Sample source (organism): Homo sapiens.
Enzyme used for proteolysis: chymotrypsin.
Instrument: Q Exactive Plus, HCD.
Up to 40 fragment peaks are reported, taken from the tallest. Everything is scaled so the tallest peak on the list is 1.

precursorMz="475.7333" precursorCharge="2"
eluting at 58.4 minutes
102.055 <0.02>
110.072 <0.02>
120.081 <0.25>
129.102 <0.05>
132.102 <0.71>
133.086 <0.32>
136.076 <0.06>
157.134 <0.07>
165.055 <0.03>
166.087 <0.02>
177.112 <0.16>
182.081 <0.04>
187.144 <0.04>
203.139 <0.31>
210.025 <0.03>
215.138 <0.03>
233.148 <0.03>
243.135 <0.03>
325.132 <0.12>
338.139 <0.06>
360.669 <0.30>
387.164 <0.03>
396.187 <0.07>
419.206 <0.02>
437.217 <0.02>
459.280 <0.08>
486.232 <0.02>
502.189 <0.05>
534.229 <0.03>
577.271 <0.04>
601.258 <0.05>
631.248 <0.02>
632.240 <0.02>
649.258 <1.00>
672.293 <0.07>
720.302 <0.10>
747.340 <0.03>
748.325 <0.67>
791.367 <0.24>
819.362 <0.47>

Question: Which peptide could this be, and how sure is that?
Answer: FDRDDVAL [secure, 99%]

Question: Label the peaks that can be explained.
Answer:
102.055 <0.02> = n/a
110.072 <0.02> = n/a
120.081 <0.25> = imm(F)
129.102 <0.05> = n/a
132.102 <0.71> = y1
133.086 <0.32> = n/a
136.076 <0.06> = n/a
157.134 <0.07> = n/a
165.055 <0.03> = n/a
166.087 <0.02> = n/a
177.112 <0.16> = n/a
182.081 <0.04> = n/a
187.144 <0.04> = n/a
203.139 <0.31> = y2
210.025 <0.03> = n/a
215.138 <0.03> = n/a
233.148 <0.03> = n/a
243.135 <0.03> = n/a
325.132 <0.12> = b5^2
338.139 <0.06> = n/a
360.669 <0.30> = n/a
387.164 <0.03> = internal DRD
396.187 <0.07> = n/a
419.206 <0.02> = b3
437.217 <0.02> = n/a
459.280 <0.08> = n/a
486.232 <0.02> = internal RDDV
502.189 <0.05> = internal DRDD
534.229 <0.03> = b4
577.271 <0.04> = n/a
601.258 <0.05> = n/a
631.248 <0.02> = b5-H2O
632.240 <0.02> = n/a
649.258 <1.00> = b5
672.293 <0.07> = n/a
720.302 <0.10> = n/a
747.340 <0.03> = n/a
748.325 <0.67> = b6
791.367 <0.24> = a7
819.362 <0.47> = b7

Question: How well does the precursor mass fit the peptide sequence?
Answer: Since the calculated m/z is 475.7325, the error works out to +1.6 ppm.

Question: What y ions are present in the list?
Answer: y1 and y2.